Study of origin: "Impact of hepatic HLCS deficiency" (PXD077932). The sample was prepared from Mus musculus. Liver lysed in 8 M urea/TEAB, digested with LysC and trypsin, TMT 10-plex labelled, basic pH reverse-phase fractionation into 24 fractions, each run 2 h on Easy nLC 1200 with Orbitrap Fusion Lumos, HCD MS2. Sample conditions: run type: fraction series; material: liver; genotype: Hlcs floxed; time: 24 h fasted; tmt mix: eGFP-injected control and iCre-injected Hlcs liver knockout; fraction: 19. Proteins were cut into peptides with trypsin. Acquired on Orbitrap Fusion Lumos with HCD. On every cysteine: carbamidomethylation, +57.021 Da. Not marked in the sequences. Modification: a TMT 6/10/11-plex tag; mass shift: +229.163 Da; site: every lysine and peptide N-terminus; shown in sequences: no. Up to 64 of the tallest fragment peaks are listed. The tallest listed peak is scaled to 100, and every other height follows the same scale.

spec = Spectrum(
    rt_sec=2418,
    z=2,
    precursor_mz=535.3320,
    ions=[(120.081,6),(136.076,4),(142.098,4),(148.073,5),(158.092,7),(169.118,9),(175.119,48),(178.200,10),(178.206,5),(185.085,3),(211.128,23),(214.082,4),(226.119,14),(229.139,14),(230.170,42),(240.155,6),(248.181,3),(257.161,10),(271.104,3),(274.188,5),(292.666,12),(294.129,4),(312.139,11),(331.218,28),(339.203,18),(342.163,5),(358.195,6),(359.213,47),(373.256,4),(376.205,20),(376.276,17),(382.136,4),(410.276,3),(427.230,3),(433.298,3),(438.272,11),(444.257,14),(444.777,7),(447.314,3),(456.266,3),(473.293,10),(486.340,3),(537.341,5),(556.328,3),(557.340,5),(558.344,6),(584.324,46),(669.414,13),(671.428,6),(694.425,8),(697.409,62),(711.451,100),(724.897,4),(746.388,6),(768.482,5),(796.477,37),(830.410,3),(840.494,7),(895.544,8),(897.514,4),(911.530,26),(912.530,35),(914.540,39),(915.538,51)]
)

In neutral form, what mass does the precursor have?
It is 1068.649 Da, since (m/z − 1.00728) × 2 gives that value.

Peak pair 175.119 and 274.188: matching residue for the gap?
A gap of 99.069 fits valine (V), residue mass 99.068.

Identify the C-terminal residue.
Arginine, symbol R.

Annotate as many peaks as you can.
175.12 y1, 274.19 y2, 373.26 y3, 486.34 y4, 711.45 y6, 359.21 b1, 456.27 b2, 584.32 b3, 697.41 b4, 796.48 b5, 895.54 b6, 158.09 y1-NH3, 257.16 y2-NH3, 694.43 y6-NH3, 331.22 a1, 556.33 a3, 669.41 a4, 768.48 a5, 226.12 internal-PQ, 339.20 internal-PQL, 438.27 internal-PQLV, 537.34 internal-PQLVV, 230.17 whole tag

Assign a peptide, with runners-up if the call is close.
EPQLVVR - very high, 99%

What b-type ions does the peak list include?
b1, b2, b3, b4, b5 and b6.

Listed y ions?
y1, y2, y3, y4 and y6.

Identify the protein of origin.
Alpha-ketoglutarate-dependent dioxygenase alkB homolog 3 (Alkbh3, Q8K1E6), residues 58 to 64.